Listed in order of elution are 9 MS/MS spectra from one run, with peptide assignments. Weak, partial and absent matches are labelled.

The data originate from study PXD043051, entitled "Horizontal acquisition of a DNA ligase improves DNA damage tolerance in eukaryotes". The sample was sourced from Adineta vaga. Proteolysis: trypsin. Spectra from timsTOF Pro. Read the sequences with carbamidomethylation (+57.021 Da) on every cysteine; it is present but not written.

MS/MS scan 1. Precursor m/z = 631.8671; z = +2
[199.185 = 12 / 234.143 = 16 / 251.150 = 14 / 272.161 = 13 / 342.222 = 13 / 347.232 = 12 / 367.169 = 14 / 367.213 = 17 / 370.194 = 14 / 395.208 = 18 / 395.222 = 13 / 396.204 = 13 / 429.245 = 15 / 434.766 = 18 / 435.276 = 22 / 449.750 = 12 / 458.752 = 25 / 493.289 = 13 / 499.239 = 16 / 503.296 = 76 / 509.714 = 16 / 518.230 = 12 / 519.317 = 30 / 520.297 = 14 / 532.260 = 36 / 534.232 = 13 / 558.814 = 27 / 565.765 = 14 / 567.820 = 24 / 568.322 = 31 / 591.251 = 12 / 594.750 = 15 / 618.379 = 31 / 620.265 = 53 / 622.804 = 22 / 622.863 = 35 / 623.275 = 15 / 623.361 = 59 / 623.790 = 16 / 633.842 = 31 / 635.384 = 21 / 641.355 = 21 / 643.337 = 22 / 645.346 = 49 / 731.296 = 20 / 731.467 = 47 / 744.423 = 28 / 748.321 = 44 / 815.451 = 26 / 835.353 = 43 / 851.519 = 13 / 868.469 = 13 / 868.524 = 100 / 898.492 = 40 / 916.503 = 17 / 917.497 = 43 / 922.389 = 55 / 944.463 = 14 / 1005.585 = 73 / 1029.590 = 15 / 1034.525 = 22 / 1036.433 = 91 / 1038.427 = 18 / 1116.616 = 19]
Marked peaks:
ion	m/z
y2	234.143
y3	347.232
y5	519.317
y6	618.379
y7	731.467
y8	868.524
y8^2	434.766
y9	1005.585
y9^2	503.296
y10^2	567.820
b3	395.208
b4	532.260
b5	645.346
b6	744.423
b7	815.451
b8	916.503
b8^2	458.752
b9	1029.590
b10	1116.616
b10^2	558.814
b8-18	898.492
b8-18^2	449.750
a3	367.213
parent-18^2	622.863
parent-17^2	623.361
HL internal	251.150
VAT internal	272.161
y10^2 isotope	568.322
Candidate: KD[+14.0157]HHLVATISK
Match probability: 0.85
Lower-ranked matches: something else (confidence 0.15)
Molecular formula: C56H95N17O16; Observed mass: 1261.720 Da; Order taken from the database: none

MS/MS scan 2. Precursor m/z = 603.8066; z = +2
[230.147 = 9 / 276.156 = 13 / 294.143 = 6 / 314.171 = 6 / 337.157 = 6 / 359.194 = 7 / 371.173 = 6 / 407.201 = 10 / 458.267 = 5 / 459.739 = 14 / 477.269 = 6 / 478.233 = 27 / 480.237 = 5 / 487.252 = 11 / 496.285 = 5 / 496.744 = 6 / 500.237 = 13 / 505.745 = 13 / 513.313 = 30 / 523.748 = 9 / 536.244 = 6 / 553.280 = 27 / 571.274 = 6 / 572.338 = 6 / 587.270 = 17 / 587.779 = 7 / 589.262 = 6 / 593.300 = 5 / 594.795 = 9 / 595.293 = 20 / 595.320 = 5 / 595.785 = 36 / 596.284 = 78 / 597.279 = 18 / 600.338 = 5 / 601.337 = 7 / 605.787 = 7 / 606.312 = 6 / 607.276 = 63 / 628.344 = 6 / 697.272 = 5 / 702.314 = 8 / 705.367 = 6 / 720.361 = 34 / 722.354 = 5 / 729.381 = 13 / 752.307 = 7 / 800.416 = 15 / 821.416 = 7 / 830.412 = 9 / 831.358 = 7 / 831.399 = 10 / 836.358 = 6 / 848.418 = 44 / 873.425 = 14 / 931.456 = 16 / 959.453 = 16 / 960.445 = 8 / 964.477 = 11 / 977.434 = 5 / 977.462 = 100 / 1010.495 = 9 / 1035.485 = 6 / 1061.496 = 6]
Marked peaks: no assignments
Candidate: no reliable match
Observed mass: 1205.599 Da

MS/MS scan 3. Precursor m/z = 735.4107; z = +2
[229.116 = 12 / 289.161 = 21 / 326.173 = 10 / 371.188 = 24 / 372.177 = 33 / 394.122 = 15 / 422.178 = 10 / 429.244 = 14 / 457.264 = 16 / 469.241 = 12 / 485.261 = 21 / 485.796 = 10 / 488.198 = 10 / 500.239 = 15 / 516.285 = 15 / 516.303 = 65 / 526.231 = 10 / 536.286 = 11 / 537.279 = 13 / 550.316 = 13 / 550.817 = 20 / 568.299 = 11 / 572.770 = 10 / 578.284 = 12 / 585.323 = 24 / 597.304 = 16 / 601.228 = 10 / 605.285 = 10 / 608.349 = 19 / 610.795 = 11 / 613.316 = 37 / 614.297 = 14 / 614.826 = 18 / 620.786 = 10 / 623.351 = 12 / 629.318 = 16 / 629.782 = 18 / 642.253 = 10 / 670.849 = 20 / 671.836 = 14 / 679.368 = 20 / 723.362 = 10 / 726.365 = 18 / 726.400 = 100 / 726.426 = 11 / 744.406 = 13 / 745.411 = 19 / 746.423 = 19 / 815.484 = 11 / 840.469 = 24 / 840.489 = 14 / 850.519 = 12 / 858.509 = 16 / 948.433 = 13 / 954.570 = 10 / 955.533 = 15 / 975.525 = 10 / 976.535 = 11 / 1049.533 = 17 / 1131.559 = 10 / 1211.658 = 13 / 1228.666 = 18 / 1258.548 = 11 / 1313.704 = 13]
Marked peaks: no assignments
Candidate: unknown
Observed mass: 1468.807 Da

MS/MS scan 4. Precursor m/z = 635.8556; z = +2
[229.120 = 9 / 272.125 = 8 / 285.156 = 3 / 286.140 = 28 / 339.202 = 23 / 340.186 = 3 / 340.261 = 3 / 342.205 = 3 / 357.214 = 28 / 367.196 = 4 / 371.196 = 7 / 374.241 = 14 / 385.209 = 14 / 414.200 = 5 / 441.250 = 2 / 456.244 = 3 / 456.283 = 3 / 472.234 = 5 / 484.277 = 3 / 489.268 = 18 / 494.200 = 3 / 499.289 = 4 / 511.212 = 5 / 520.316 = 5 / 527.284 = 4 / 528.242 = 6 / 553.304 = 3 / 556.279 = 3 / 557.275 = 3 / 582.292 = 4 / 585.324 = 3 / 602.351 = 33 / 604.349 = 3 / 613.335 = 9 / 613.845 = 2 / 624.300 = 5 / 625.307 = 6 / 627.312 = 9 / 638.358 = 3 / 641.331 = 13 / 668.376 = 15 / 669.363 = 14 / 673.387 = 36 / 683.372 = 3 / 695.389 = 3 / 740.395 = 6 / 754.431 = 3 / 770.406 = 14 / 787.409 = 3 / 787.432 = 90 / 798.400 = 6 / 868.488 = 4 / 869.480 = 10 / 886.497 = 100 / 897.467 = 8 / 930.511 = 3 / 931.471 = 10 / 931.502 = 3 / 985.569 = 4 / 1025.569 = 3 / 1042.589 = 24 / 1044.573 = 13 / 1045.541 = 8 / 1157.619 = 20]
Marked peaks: no assignments
Candidate: not identified
Observed mass: 1269.697 Da

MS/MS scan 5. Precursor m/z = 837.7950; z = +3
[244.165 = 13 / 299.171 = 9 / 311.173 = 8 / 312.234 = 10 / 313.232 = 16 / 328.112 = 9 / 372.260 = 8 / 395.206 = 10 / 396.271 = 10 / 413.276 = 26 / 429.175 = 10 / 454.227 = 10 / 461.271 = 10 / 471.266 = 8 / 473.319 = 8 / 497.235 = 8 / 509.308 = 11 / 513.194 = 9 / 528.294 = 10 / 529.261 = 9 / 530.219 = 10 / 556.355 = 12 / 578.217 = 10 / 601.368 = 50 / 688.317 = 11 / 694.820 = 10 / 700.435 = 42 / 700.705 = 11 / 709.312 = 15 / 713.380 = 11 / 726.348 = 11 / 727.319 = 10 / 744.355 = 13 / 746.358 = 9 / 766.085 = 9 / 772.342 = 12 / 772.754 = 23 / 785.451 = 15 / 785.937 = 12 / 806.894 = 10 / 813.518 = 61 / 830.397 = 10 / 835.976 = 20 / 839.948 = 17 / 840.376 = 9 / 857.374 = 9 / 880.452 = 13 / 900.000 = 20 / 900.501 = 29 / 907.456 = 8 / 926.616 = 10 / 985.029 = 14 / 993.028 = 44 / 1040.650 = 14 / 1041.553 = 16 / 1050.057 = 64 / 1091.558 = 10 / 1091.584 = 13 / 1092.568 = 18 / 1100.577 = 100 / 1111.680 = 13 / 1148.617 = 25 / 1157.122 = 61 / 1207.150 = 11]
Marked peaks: no assignments
Candidate: none found
Observed mass: 2510.363 Da

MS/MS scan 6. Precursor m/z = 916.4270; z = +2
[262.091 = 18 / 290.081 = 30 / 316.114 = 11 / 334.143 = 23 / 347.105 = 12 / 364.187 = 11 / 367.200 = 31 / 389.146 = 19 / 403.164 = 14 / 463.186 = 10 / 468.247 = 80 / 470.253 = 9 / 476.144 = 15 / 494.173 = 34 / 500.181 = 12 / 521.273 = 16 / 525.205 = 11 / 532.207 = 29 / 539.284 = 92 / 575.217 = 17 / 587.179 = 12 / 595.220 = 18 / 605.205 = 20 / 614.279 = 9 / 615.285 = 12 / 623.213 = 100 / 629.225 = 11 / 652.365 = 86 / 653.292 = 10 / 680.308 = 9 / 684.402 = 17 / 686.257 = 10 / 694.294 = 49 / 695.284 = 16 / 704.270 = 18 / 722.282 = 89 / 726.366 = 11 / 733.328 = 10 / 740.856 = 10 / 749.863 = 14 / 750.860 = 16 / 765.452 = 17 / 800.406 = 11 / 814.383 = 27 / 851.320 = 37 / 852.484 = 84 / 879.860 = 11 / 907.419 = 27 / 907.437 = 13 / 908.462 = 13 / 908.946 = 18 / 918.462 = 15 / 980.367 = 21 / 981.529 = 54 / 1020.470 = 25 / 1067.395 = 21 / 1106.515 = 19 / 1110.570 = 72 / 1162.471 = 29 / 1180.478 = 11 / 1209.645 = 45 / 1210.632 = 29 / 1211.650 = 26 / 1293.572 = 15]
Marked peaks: no assignments
Candidate: unidentified
Observed mass: 1830.839 Da

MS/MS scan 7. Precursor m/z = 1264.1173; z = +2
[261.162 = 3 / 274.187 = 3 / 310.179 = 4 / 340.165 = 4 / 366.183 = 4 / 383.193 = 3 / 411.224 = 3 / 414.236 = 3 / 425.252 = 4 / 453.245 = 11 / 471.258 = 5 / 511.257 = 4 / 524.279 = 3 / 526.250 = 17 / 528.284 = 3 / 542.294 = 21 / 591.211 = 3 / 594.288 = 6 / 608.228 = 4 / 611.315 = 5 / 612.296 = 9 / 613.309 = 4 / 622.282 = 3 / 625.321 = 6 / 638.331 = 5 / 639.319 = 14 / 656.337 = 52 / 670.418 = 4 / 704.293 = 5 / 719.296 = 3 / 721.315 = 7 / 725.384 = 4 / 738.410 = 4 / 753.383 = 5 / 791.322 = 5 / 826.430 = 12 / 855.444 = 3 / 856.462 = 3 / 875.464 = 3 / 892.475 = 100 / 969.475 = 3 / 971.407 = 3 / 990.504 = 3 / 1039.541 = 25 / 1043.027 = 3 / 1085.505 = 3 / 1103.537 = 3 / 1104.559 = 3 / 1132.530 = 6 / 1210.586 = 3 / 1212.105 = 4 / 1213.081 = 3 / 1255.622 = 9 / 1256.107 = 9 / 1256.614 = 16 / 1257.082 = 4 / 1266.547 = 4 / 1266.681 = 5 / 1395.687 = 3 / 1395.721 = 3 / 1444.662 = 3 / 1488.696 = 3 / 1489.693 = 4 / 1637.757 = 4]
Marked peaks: no assignments
Candidate: no reliable match
Observed mass: 2526.220 Da

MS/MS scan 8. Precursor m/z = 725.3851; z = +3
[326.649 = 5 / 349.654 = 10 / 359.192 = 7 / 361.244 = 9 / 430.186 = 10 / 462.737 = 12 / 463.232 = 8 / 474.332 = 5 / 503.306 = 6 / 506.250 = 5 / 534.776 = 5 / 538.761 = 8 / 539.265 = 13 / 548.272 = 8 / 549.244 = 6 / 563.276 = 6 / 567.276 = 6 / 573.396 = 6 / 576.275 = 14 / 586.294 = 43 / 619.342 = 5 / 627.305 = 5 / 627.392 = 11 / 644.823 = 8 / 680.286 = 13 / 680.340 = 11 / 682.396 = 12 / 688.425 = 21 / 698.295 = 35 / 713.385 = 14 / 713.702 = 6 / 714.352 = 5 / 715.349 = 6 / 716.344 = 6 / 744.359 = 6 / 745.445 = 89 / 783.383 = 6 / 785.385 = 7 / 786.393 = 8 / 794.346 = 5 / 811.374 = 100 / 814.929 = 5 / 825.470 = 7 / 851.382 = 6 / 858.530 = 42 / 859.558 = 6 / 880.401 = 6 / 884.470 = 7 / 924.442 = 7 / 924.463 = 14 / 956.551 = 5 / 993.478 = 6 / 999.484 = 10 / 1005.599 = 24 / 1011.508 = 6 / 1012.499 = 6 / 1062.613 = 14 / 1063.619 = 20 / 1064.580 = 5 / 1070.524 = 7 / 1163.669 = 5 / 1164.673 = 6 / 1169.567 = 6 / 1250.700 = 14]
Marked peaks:
ion	m/z
y3	361.244
y4	474.332
y5	573.396
y6	688.425
y7	745.445
y8	858.530
y9	1005.599
y9^2	503.306
y10	1062.613
y11	1163.669
y12	1250.700
y13^2	682.396
b6	698.295
b6^2	349.654
b7	811.374
b8	924.463
b8^2	462.737
b9	1011.508
b9^2	506.250
b11	1169.567
b6-18	680.286
b7-17	794.346
b9-18	993.478
b11-18^2	576.275
a7	783.383
LSTG internal	359.192
y11 isotope	1164.673
Candidate: MHNN[+0.9840]SLLLSTGFLGDVLTLK
Match probability: 0.50
Lower-ranked matches: MHN[+0.9840]NSLLLSTGFLGDVLTLK (confidence 0.45)
Observed mass: 2173.133 Da

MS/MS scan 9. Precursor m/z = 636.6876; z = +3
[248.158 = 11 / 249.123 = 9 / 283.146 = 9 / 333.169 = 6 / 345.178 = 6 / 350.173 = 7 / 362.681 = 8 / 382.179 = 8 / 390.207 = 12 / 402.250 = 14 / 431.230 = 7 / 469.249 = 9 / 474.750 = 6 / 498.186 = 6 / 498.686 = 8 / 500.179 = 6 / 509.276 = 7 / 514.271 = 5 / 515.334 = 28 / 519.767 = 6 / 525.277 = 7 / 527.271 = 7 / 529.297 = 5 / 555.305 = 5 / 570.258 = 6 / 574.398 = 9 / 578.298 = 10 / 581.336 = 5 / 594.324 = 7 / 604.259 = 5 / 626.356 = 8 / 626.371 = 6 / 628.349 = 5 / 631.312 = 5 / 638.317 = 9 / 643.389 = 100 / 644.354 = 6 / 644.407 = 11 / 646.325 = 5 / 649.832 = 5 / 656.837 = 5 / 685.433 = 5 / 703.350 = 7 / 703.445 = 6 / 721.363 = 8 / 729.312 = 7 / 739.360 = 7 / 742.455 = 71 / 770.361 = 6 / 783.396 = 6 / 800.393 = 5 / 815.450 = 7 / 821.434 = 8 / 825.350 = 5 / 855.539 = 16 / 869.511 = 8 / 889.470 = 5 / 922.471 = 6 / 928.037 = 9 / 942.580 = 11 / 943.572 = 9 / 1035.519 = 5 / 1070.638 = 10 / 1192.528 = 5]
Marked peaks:
ion	m/z
y3	402.250
y4	515.334
y5	643.389
y6	742.455
y7	855.539
y8	942.580
y9	1070.638
b3	390.207
b5	638.317
b6	739.360
y5-17	626.356
b6-18	721.363
b9-18	1035.519
FT internal	249.123
FTT internal	350.173
Candidate: E[+14.0157]VFFTTVQSLVQLVQR
Match probability: 0.85
Lower-ranked matches: something else (confidence 0.15)
Molecular formula: C88H142N22O25; Protein: Acetyl-CoA carboxylase (EDS130_LOCUS11305, A0A813NZW9); Observed mass: 1907.041 Da; Order taken from the database: E1-F3, F4-T5, V14-R16